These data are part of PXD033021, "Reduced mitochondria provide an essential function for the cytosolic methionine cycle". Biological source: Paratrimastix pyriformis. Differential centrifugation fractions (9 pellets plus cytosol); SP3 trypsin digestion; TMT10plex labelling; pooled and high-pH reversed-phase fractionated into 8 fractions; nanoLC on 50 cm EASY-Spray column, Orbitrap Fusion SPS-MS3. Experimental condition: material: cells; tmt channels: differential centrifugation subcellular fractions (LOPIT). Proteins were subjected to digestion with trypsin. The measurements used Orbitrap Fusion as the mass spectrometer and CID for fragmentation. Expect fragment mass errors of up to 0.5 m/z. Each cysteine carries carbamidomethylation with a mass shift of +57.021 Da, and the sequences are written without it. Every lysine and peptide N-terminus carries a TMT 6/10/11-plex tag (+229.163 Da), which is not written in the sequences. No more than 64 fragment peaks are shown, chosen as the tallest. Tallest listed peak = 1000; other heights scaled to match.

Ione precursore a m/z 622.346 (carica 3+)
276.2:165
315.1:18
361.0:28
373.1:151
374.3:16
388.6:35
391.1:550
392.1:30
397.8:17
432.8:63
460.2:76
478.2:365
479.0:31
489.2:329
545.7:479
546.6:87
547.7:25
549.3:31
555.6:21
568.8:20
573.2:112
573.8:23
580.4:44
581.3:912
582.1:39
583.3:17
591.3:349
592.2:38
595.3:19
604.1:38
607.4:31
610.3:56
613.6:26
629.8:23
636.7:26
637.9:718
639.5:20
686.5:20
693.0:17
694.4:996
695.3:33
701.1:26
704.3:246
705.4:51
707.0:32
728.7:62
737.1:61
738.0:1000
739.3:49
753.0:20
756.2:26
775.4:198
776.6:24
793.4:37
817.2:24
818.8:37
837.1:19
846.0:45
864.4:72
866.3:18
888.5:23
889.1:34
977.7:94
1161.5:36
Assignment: DAFTEALLAIISDTR
How sure: 99%
Modifications: only the fixed ones | Cleavages seen: 10 of 14 | Protein: Guanine nucleotide-binding protein subunit beta-like protein (PAPYR_10932, A0ABQ8U4W1) | Protein's organism: Paratrimastix pyriformis
Identified fragments: 276.2 is y2, 373.1 is y3-18, 374.3 is y3-18+i, 391.1 is y3, 392.1 is y3+i, 460.2 is y4-18, 478.2 is y4, 489.2 is b7(2+), 545.7 is b8(2+), 573.2 is y5-18, 581.3 is b9(2+), 591.3 is y5, 592.2 is y5+i, 637.9 is b10(2+), 694.4 is b11(2+), 704.3 is y6, 705.4 is y6+i, 738.0 is b12(2+), 775.4 is y7, 776.6 is y7+i, 793.4 is b5, 846.0 is b14(2+), 864.4 is b6, 888.5 is y8, 977.7 is b7, 1161.5 is b9